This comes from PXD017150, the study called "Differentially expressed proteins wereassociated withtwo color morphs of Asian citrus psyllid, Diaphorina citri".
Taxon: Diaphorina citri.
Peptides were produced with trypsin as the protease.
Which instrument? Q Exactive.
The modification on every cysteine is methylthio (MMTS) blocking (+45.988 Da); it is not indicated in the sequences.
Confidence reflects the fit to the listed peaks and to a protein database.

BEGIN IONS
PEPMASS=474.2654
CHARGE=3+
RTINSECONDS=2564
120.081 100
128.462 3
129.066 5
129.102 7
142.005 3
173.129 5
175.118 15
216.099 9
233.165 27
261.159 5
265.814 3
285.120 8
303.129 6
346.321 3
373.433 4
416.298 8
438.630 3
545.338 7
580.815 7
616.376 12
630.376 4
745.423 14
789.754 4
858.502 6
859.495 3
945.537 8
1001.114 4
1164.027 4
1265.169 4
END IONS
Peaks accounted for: {"175.118": "y1 +R", "416.298": "y3 +LK", "545.338": "y4 +E", "616.376": "y5 +A", "745.423": "y6 +E", "858.502": "y7 +L", "945.537": "y8 +S", "580.815": "y10++ +TN", "261.159": "b2 +FL", "233.165": "a2", "216.099": "internal TN", "285.120": "internal TNS-H2O", "303.129": "internal TNS", "120.081": "imm. F"}
Proposed sequence: FLTNSLEAELKR, probability 0.99
Mods: none
Formula: C63H105N17O20
Calculated monoisotopic mass: 1419.7722 Da
Precursor error: +1.5 ppm
Bond coverage: 8 of 11
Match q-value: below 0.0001
Organism: Diaphorina citri